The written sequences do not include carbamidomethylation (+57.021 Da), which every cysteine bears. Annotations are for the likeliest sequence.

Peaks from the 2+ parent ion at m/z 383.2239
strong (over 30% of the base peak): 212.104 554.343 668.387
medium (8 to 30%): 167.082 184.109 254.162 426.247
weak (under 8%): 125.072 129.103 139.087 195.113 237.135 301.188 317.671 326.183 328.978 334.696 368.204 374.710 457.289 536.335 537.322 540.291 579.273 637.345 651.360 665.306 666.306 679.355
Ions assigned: [(129.10, "y1-H2O"), (184.11, "a2"), (212.10, "b2"), (254.16, "int. PR"), (301.19, "y3"), (326.18, "y6-NH3++"), (334.70, "y6++"), (368.20, "int. NPR"), (374.71, "prec-NH3++"), (457.29, "y4"), (537.32, "y5-NH3"), (554.34, "y5"), (651.36, "y6-NH3"), (668.39, "y6")]
Best match: PNPRPGK
Conf.: 98%
Calculated mass: 764.4293 Da
Mass error: +5.1 ppm
Measured neutral mass: 764.433 Da
Order not shown by the fragments: P5-K7

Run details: The sample was taken from Homo sapiens. Proteins were subjected to digestion with trypsin. Precursor fragmentation: HCD.